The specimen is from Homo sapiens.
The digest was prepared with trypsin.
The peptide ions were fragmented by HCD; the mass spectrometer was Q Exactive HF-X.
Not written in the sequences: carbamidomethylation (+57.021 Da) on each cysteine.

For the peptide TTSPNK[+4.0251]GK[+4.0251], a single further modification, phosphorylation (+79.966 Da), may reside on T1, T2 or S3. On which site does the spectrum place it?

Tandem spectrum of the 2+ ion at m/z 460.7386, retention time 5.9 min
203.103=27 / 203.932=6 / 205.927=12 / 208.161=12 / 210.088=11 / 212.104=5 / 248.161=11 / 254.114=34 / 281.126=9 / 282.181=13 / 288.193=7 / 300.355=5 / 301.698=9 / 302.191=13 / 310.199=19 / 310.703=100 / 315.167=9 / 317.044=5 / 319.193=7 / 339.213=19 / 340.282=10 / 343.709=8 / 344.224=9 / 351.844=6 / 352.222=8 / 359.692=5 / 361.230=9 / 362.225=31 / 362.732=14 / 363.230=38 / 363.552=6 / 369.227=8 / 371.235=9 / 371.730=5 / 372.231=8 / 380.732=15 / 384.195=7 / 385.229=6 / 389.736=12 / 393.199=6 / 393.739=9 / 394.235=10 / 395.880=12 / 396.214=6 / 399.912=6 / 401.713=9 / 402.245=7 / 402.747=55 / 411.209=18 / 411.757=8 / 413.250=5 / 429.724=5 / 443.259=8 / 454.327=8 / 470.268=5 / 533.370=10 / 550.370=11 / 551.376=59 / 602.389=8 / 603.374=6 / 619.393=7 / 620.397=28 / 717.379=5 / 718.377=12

The modification is placed on S3, which gives TTS[+79.9663]PNK[+4.0251]GK[+4.0251]. The assignment to S3 agrees with b2 at 203.103, y6 2+ at 359.692 and y6 at 718.377, while the assignment to T2 does not. Agreement with b2 at 203.103, y6 2+ at 359.692 and y6 at 718.377 is found for S3 but not for T1.

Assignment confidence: firm
Peak labels:
b2	203.103
y2	208.161
y6-H3PO4 2+	310.703
y3	340.282
internal PNK[+4.0251]	344.224
y6 2+	359.692
y7-H3PO4 2+	361.230
y4	454.327
y5	551.376
y6-H3PO4	620.397
y6	718.377